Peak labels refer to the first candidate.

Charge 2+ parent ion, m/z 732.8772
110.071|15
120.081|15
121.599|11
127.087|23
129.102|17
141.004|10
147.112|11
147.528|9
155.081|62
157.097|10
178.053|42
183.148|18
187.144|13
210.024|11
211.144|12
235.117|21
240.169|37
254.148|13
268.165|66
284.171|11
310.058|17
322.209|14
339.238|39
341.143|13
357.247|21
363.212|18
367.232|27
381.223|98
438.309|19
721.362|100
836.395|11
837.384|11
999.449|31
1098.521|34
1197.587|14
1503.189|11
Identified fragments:
110.071 → immonium H
127.087 → a2
129.102 → y1-H2O
147.112 → y1
155.081 → b2
183.148 → internal PI-CO
211.144 → internal PI
235.117 → internal PH
240.169 → a3
268.165 → b3
284.171 → y2
339.238 → a4
341.143 → internal DPQ
363.212 → y3-H2O
367.232 → b4
381.223 → y3
721.362 → y6
836.395 → y7
837.384 → y7 isotope
999.449 → y8
1098.521 → y9
1197.587 → y10
Best match: GPIVVYDPQDPHK (0.99)
Elemental formula: C67H101N17O20
Theoretical neutral mass: 1463.7409 Da
Precursor error: -0.7 ppm
Explained intensity: 76%
Bond coverage: 9 of 12
Order taken from the database: G1-P2, P8-D10

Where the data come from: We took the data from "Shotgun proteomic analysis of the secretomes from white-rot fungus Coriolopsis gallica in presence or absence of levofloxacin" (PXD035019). The sample was prepared from Coriolopsis gallica. Recorded for this sample: strain: CLBE55 (BRFM 3473); material: culture supernatant (secretome); medium: M7 medium with 300 µM CuSO4. The peptides result from digestion with trypsin. Instrument: Q Exactive HF.